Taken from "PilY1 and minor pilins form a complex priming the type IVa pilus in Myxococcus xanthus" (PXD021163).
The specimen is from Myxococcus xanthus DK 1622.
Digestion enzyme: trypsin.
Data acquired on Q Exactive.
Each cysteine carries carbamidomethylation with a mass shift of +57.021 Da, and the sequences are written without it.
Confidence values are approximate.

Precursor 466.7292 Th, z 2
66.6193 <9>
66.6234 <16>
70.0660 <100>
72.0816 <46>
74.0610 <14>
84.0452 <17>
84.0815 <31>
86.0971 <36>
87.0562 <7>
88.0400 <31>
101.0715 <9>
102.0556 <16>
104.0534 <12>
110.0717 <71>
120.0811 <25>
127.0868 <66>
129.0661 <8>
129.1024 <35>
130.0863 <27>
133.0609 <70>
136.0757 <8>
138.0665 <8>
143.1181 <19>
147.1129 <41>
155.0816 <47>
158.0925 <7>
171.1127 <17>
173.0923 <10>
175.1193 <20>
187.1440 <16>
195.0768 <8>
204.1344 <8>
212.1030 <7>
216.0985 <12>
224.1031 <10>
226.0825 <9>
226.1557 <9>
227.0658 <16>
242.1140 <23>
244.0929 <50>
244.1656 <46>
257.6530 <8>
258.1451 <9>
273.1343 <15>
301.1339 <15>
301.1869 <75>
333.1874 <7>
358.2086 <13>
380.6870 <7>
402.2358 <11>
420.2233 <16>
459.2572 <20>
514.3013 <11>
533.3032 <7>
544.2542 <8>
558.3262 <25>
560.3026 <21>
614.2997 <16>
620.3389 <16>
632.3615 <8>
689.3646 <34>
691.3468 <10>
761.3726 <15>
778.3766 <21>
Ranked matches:
- GPSMSATPGK (0.98)
Mods: none; Calculated monoisotopic mass: 931.4433 Da; Precursor mass error: +0.6 ppm; Bonds covered: 7 of 9; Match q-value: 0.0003; Order not fixed by the main ion series: G1-P2, S5-A6
Peaks accounted for:
70.0660,immonium P
74.0610,immonium T
84.0815,immonium K-NH3
104.0534,immonium M
127.0868,a2
129.1024,y1-H2O
130.0863,y1-NH3
147.1129,y1
155.0816,b2
204.1344,y2
224.1031,b3-H2O
242.1140,b3
301.1869,y3
380.6870,y8-H2O^2
402.2358,y4
560.3026,y6
691.3468,y7
778.3766,y8
Probably mixed in: NPTSLSGTR, charge 2, m/z 466.74; its peaks: y1 175.1193, b2 212.1030, y3 333.1874, y4 420.2233, y5 533.3032, y6 620.3389